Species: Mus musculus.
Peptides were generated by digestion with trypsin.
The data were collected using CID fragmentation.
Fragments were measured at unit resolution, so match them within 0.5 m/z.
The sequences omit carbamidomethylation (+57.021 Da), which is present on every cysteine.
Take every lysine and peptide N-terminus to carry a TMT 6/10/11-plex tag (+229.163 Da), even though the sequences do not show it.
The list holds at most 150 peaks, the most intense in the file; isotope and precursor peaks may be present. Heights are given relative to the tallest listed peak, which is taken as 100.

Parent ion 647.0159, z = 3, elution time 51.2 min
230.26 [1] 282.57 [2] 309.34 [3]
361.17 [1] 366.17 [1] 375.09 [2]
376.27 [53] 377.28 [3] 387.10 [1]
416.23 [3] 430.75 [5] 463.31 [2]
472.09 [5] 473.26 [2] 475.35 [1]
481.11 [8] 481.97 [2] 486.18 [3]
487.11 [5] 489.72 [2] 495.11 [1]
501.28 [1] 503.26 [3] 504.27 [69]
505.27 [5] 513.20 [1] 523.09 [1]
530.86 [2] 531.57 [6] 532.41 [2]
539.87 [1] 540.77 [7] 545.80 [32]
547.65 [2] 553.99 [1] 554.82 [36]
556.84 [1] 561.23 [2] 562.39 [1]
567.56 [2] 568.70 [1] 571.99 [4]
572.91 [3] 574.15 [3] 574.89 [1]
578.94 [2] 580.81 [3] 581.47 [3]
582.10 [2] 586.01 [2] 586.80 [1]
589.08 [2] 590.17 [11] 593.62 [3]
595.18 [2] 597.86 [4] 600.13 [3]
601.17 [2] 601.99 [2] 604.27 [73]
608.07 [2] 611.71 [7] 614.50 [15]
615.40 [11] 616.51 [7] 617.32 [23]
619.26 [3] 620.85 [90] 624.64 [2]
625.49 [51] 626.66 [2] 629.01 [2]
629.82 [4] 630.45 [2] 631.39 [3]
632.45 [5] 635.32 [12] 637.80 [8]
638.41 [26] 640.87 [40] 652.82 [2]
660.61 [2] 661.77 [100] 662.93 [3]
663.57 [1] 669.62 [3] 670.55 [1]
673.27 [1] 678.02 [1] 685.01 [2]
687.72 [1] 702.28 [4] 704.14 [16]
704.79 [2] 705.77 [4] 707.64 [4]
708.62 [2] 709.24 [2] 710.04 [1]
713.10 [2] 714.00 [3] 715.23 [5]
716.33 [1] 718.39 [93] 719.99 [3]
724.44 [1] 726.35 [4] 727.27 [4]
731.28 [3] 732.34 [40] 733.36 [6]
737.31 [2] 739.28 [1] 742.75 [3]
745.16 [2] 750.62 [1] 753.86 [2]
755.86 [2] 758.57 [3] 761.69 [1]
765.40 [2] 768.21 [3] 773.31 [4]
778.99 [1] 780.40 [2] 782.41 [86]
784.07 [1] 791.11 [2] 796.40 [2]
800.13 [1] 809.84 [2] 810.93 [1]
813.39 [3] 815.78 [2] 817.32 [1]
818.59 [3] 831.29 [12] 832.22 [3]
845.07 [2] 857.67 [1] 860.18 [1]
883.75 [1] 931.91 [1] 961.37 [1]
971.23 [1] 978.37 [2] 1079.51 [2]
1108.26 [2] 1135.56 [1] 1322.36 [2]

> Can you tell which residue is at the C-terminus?
Lysine (K)

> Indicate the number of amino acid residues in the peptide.
12 amino acid residues.

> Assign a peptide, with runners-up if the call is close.
QHSYDTFVDLQK, 0.99

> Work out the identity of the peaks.
- y1, 376.27
- y1 13C, 377.28
- y6++, 489.72
- y2, 504.27
- y2 13C, 505.27
- b7-H2O++, 545.80
- b7++, 554.82
- y8++, 597.86
- b8++, 604.27
- y3, 617.32
- precursor-H2O+++, 640.87
- b9++, 661.77
- b10++, 718.39
- b4-H2O, 727.27
- y4, 732.34
- y4 13C, 733.36
- b11++, 782.41
- y5-H2O, 813.39
- y5, 831.29
- y5 13C, 832.22

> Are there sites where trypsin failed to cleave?
Zero missed sites.

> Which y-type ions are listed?
y1, y2, y3, y4, y5, y6 and y8.

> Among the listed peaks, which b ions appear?
b7, b8, b9, b10 and b11.

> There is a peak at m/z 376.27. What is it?
It is y1 at m/z 376.27: the last residue (K), charge 1+.